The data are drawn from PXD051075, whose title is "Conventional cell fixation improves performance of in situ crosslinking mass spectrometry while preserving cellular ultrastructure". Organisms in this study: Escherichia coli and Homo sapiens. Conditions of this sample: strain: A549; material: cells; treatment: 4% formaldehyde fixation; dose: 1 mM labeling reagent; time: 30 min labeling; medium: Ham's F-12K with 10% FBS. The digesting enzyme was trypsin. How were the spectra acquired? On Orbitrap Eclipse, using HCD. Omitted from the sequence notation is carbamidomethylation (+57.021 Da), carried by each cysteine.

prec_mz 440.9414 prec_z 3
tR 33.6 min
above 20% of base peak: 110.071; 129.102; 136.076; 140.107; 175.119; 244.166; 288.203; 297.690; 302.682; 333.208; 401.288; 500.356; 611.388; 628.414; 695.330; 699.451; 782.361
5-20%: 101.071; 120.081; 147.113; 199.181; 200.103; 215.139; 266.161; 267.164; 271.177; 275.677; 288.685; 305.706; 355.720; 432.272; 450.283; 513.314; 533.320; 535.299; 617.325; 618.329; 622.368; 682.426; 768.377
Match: HKK[+56.0262]TAAQVLIR
Certainty: 0.85
Alternatives: none close
Formula: C59H105N19O15
Theoretical neutral mass: 1319.8038 Da
Bonds covered: 8 of 10
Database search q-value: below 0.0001
Protein match: Aldo-keto reductase family 1 member B10 (AKR1B10, O60218)
Taxon: Homo sapiens
Stretches of unproven order: H1-K2, T4-A5
Fragment annotation: 175.119 [y1], 288.203 [y2], 401.288 [y3], 500.356 [y4], 628.414 [y5], 699.451 [y6], 266.161 [b2], 450.283 [b3], 622.368 [b5], 271.177 [y2-NH3], 611.388 [y5-NH3], 682.426 [y6-NH3], 432.272 [b3-H2O], 533.320 [b4-H2O], 267.164 [b4-H2O++], 302.682 [b5-H2O++], 200.103 [internal AQ], 101.071 [immonium Q], 110.071 [immonium H]